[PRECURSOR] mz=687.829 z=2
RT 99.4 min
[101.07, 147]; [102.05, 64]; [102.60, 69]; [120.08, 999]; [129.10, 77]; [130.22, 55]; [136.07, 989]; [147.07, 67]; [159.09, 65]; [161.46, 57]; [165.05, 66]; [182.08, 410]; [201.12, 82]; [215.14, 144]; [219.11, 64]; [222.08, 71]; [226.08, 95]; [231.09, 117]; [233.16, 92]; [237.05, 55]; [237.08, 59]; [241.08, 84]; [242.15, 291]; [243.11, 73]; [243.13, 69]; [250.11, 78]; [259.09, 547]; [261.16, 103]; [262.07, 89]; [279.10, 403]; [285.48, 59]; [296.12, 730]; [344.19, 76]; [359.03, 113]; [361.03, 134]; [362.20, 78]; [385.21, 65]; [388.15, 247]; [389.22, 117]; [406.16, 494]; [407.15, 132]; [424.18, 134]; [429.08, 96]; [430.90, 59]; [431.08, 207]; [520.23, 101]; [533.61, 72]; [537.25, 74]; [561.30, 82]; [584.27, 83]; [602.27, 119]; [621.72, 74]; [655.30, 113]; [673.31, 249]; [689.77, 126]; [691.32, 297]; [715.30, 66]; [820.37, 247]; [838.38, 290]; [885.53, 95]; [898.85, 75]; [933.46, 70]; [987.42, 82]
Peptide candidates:
- EEFLTAFLQNY, 99%
Cleavages seen: 7 of 10 | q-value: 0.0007 | Protein's organism: Homo sapiens | Neutral mass: 1373.643 Da | Order not shown by the fragments: L4-A6
Fragment ions:
* 101.07 = imm Q
* 102.05 = a1
* 120.08 = imm F
* 136.07 = imm Y
* 182.08 = y1
* 215.14 = int(LT)
* 219.11 = int(AF)
* 231.09 = a2
* 233.16 = int(FL-CO)
* 241.08 = b2-H2O
* 242.15 = int(LQ)
* 243.11 = int(QN)
* 259.09 = b2
* 261.16 = int(FL)
* 279.10 = y2-NH3
* 296.12 = y2
* 344.19 = int(FLT-H2O)
* 362.20 = int(FLT)
* 388.15 = b3-H2O
* 389.22 = int(FLQ)
* 406.16 = b3
* 407.15 = y3-NH3
* 424.18 = y3
* 520.23 = y4-NH3
* 537.25 = y4
* 602.27 = b5-H2O
* 673.31 = b6-H2O
* 691.32 = b6
* 820.37 = b7-H2O
* 838.38 = b7
* 933.46 = b8-H2O

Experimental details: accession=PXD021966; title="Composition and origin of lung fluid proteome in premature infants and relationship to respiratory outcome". Taxon: Homo sapiens. Experimental condition: material: tracheal aspirate; clinical group: intubated premature infant with lung injury. Proteolytic enzyme: trypsin. Data were collected with HCD fragmentation on Q Exactive.